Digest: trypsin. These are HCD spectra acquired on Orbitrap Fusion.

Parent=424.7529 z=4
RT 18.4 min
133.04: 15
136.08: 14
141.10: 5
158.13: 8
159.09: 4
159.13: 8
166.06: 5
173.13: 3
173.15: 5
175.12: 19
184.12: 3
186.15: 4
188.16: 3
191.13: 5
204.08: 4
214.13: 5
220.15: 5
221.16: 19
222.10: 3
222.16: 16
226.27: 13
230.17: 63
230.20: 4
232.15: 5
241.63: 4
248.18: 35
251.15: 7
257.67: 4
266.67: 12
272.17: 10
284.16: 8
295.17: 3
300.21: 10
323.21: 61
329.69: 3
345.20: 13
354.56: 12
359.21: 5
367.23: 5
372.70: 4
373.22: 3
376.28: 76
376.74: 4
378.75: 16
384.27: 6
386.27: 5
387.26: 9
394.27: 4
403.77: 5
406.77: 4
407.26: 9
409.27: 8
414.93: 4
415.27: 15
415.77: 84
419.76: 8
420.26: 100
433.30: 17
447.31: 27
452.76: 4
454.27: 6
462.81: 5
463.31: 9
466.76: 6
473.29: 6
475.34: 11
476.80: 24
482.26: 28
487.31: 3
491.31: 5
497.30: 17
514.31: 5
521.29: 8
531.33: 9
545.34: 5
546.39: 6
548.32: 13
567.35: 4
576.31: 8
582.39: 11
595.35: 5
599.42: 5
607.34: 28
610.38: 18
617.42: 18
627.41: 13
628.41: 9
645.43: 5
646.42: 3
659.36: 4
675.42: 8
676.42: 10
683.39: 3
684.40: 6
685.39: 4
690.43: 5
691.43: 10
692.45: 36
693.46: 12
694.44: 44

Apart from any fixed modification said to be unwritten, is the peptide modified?
Yes, it is modified: a TMT 6/10/11-plex tag on the N-terminus, a TMT 6/10/11-plex tag on K2, carbamidomethylation on C6 and a TMT 6/10/11-plex tag on K8.

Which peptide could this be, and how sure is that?
1. [TMT6plex]-HK[TMT6plex]DLHC[Carbamidomethyl]AK[TMT6plex] (confidence 99%)

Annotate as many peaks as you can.
- b3++, 420.26
- y1, 376.28
- tag ion, 230.17
- y3, 607.34
- y2, 447.31
- b4++, 476.80
- immonium C(cam), 133.04
- b1, 367.23
- b5++, 545.34
- y4++, 372.70
- b1++, 184.12

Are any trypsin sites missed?
Yes, 1: after K2.

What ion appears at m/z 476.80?
The peak at m/z 476.80 comes from b4++, that is, the first 4 residues (HKDL), charge 2+.

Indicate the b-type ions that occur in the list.
b1, b3, b4 and b5.

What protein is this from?
N-alpha-acetyltransferase 25, NatB auxiliary subunit (NAA25, Q14CX7), residues 41 to 48.